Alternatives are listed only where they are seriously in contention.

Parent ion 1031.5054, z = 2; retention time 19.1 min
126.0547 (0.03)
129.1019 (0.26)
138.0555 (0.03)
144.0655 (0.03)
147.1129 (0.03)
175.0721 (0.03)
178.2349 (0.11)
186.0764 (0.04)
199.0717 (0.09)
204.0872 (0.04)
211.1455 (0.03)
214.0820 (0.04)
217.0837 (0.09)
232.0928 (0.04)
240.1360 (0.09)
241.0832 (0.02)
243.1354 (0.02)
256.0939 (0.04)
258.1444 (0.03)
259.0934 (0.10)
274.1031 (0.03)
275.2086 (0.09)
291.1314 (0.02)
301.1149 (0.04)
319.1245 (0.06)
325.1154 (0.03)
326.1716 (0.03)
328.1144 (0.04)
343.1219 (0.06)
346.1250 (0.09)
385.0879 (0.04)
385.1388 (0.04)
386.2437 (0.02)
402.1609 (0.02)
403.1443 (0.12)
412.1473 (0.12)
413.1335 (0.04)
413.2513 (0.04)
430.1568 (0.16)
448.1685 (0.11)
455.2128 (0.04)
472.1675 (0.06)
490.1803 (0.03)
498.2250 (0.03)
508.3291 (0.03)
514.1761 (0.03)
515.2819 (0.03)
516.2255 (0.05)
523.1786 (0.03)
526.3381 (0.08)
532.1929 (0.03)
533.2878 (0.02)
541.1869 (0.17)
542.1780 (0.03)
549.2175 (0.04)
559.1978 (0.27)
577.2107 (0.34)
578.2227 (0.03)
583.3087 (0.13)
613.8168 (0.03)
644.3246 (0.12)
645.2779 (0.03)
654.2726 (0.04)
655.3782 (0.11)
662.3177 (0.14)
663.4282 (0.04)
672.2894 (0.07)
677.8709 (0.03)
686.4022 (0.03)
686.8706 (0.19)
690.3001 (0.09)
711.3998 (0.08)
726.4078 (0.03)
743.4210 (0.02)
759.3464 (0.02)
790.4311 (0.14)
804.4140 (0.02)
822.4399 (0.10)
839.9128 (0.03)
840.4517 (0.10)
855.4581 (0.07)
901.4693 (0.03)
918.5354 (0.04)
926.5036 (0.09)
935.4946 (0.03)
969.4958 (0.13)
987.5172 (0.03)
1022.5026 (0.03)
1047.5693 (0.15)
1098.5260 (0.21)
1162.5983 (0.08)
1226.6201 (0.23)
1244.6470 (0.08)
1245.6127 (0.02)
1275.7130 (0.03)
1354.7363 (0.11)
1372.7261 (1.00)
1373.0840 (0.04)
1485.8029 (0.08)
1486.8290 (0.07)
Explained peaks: y1 +K (147.1129); y2 +K (275.2086); y4 +EE (533.2878); y6 +KE (790.4311); y7 +K (918.5354); y8 +E (1047.5693); y9 +D (1162.5983); y11 +PL (1372.7261); y11++ (686.8706); y12 +I (1485.8029); y12++ (743.4210); b2 +SS (175.0721); b3 +G (232.0928); b4 +S (319.1245); b5 +E (448.1685); b6 +E (577.2107); b7 +I (690.3001); y1-H2O (129.1019); y3-H2O (386.2437); y4-H2O (515.2819); y5-H2O (644.3246); y11-H2O (1354.7363); y11-H2O++ (677.8709); b3-H2O (214.0820); b4-H2O (301.1149); b5-H2O (430.1568); b6-H2O (559.1978); b7-H2O (672.2894); a4 (291.1314); a6 (549.2175); parent-H2O++ (1022.5026); int SE-H2O (199.0717); int IP (211.1455); int SE (217.0837); int EK-H2O (240.1360); int EE-H2O (241.0832); int EI (243.1354); int GSE-H2O (256.0939); int EK (258.1444); int EE (259.0934); int GSE (274.1031); int PLD (326.1716); int SEE-H2O (328.1144); int SEE (346.1250); int GSEE (403.1443); int PLDE (455.2128); int PLDEK (583.3087); int PLDEKK (711.3998)
Matches: {"SSGSEEIPLDEKKEEEKK": 0.90}
PTMs: none
Bond coverage: 13 of 17
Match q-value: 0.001
Protein's organism: Diaphorina citri
Order taken from the database: P8-L9, K13-E14

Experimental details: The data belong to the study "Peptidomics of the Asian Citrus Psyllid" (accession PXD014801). Taxon: Diaphorina citri. Prep note: protease digestion skipped. Measurements were performed with Orbitrap Fusion Lumos as the instrument.